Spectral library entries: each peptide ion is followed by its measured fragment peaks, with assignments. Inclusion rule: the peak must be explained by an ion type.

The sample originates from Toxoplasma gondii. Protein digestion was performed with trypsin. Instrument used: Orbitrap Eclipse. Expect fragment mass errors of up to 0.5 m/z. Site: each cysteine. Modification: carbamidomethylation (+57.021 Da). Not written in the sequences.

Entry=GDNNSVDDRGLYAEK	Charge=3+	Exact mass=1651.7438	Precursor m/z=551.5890
#mz,INTENSITY,assignment
129.12,438,y1-H2O
136.08,271,imm(Y)
145.10,199,a2
147.15,455,y1
173.04,198,b2
276.21,163,y2
476.36,872,y8²⁺
487.27,841,b9²⁺
534.06,1000,y9²⁺
545.65,177,parent-H2O³⁺
583.69,655,y10²⁺
627.07,740,y11²⁺
684.12,202,y12²⁺
741.16,535,y13²⁺
Chance of being right: 99%

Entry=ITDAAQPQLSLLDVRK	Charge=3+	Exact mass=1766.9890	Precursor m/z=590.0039
#mz,INTENSITY,assignment
187.15,579,a2
215.09,246,b2
402.28,278,y3
403.18,96,y3+i
517.45,214,y4
584.13,117,parent-H2O³⁺
585.13,938,y10²⁺
600.30,118,b6
630.51,230,y5
640.24,331,y11-H2O²⁺
777.71,501,y14²⁺
828.10,504,y15²⁺
830.55,387,y7
831.66,111,y7+i
943.75,241,y8
944.62,140,y8+i
1071.78,130,y9
1168.84,1000,y10
1169.83,423,y10+i
Chance of being right: 99%

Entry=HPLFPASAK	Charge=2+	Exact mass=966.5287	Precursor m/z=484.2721
#mz,INTENSITY,assignment
86.14,117,imm(L/I)
120.14,45,imm(F)
129.15,338,y1-H2O
147.11,343,y1
218.13,134,y2
235.14,455,b2
305.20,152,y3
330.24,329,b3-H2O
358.23,139,y4-H2O or y7-H2O²⁺
416.01,392,y8²⁺
455.36,104,y5-H2O
473.35,850,y5
474.35,268,y5+i
475.54,1000,parent-H2O²⁺
477.30,116,b4-H2O
495.38,139,b4
496.33,59,b4+i
592.35,50,b5
620.45,484,y6
621.43,159,y6+i
645.42,75,b6-H2O
663.47,52,b6
732.45,138,b7-H2O
733.47,293,y7
734.52,147,y7+i
750.51,46,b7
803.56,106,b8-H2O
804.56,56,b8-H2O+i
830.57,592,y8
831.57,317,y8+i
Chance of being right: 99%

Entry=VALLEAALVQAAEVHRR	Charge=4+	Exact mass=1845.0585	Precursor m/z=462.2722
#mz,INTENSITY,assignment
110.05,117,imm(H)
171.09,104,b2
175.12,210,y1
284.28,151,b3
356.16,62,y9³⁺
384.38,158,y6²⁺
419.87,233,y7²⁺
451.33,73,y3-NH3
475.08,348,y8-H2O²⁺
483.96,1000,y8²⁺
533.47,869,y9²⁺
590.08,293,y10²⁺
597.45,92,b6
625.56,167,y11²⁺
661.22,290,y12²⁺
668.48,149,b7
669.49,71,b7+i
725.64,274,y13²⁺
Chance of being right: 99%

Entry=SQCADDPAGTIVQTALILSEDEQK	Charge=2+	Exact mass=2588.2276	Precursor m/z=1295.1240
#mz,INTENSITY,assignment
216.12,318,b2
258.18,152,y2-NH3
275.17,140,y2
376.13,323,b3
519.28,306,y4
648.42,238,y5
659.29,118,b6-H2O
677.33,252,b6
717.33,113,y6-H2O
735.39,835,y6
736.33,195,y6+i
827.46,135,b8-H2O
830.49,115,y7-H2O
831.53,122,y7-NH3
845.49,230,b8
846.41,120,b8+i
848.49,1000,y7
849.56,218,y7+i
961.54,567,y8
962.60,154,y8+i
985.41,144,b10-H2O
1003.55,264,b10
1074.71,371,y9
1075.63,150,y9+i
1145.73,233,y10
1146.67,112,y10+i
1246.77,435,y11
1247.74,156,y11+i
1357.83,202,y12-NH3
1374.82,294,y12
1375.83,141,y12+i
1473.85,434,y13
1474.99,292,y13+i
1586.97,142,y14
1587.89,109,y14+i
1687.99,138,y15
1745.12,335,y16
1746.06,235,y16+i
1913.18,315,y18
1914.22,220,y18+i
Chance of being right: 99%

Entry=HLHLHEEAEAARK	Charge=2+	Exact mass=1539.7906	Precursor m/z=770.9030
#mz,INTENSITY,assignment
223.19,631,a2
251.18,1000,b2
370.26,558,b3-H2O
371.20,148,b3-H2O+i
388.26,188,b3
445.32,149,y4
473.38,70,a4
501.31,210,b4
502.35,76,b4+i
520.92,168,y9²⁺
577.45,113,y10²⁺
628.42,110,y6-NH3
637.07,134,y11-H2O²⁺
638.40,212,b5
645.79,743,y11²⁺
702.68,459,y12²⁺
762.26,479,parent-H2O²⁺
774.38,166,y7
903.53,309,y8
904.52,127,y8+i
1040.63,800,y9
1041.62,439,y9+i
1153.73,382,y10
1154.73,282,y10+i
1290.77,602,y11
1291.81,415,y11+i
Chance of being right: 99%